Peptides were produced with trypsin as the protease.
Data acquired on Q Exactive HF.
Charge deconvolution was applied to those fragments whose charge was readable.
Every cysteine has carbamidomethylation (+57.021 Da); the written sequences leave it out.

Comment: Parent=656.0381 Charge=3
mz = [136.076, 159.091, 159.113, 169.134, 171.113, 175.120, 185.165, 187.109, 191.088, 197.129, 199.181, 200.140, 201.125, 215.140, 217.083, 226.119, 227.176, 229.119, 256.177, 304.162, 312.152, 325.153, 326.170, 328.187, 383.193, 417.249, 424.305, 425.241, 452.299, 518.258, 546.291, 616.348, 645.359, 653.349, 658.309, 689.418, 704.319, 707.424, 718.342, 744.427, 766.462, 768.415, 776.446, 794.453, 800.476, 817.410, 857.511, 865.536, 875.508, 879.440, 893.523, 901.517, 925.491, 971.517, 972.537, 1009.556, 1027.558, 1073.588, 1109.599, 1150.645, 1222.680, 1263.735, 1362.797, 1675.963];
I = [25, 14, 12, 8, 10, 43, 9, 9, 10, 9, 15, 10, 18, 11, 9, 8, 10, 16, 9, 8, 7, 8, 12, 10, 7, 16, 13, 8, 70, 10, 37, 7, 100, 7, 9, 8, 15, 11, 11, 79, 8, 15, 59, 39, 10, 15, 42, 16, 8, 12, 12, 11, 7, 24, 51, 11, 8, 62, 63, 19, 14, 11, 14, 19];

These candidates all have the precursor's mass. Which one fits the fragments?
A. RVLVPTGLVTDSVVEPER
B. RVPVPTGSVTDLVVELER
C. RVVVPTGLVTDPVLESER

B - RVPVPTGSVTDLVVELER. Matched b and y ions: 3 for A, 16 for B and 3 for C.

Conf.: firm
Fragment annotation:
- int(SV-CO), 159.113
- int(VP-CO), 169.134
- y1, 175.120
- int(SV), 187.109
- int(VP), 197.129
- int(VT), 201.125
- int(TD), 217.083
- int(DL), 229.119
- b2, 256.177
- y2, 304.162
- int(DLV), 328.187
- y3, 417.249
- a4, 424.305
- b4, 452.299
- y4, 546.291
- y5, 645.359
- b7-H2O, 689.418
- b7, 707.424
- y6, 744.427
- a8, 766.462
- b8-H2O, 776.446
- b8, 794.453
- y7, 857.511
- b9-H2O, 875.508
- b9, 893.523
- y8, 972.537
- y9, 1073.588
- b11, 1109.599
- b12, 1222.680